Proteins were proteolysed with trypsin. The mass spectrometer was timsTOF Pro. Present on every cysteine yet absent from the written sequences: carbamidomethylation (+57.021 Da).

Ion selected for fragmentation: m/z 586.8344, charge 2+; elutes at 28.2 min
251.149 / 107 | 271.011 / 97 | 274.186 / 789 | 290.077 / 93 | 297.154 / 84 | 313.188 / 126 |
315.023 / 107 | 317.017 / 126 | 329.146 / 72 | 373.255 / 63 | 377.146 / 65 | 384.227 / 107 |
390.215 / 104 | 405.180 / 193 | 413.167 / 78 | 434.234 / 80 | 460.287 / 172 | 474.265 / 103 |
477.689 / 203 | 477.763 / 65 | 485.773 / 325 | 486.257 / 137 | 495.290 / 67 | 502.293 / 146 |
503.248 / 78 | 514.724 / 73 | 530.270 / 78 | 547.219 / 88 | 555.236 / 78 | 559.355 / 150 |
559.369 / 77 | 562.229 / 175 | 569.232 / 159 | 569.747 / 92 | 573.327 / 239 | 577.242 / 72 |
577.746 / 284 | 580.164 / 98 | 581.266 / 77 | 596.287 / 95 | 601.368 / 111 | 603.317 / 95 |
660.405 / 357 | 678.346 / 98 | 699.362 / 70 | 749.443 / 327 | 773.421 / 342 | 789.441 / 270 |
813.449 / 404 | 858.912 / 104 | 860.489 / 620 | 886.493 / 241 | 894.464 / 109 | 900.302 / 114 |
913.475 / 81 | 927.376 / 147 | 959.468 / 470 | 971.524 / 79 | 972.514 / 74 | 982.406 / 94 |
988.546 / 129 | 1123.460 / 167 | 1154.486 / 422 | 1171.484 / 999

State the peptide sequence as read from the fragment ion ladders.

In neutral form, the 2+ precursor at m/z 586.8344 has a mass of 1171.654 Da.

Take water plus a proton (19.018) as the start and read the y series from the C-terminus:
y2 274.186: +255.168 = possibly R + V
y3 373.255: +99.069 = V
y4 460.287: +87.032 = S
y5 559.355: +99.068 = V
y6 660.405: +101.050 = T
y7 789.441: +129.036 = E
y8 860.489: +71.048 = A
y9 988.546: +128.057 = Q
Whole peptide (MH+) minus the last y ion: 184.12 = possibly A + L/I

b series | from N-terminus | start H+ (1.007):
b(n) 313.188: +312.181 = unidentified residues
b(n) 384.227: +71.039 = A

The steps fix <184.12>QAETVSV<255.168>, where a mass stands for residues that they leave open.

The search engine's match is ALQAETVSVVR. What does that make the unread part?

184.12 Da is AL, whose residues add up to 184.121.
255.168 Da is VR, whose residues add up to 255.170.
Total: 1171.656 Da calculated, 1171.654 Da from the precursor.

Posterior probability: 0.99
Peak labels: 274.186 is y2, 313.188 is b3, 329.146 is int QAE, 373.255 is y3, 384.227 is b4, 460.287 is y4, 485.773 is y9-H2O++, 486.257 is y9-NH3++, 559.355 is y5, 660.405 is y6, 789.441 is y7, 860.489 is y8, 971.524 is y9-NH3, 988.546 is y9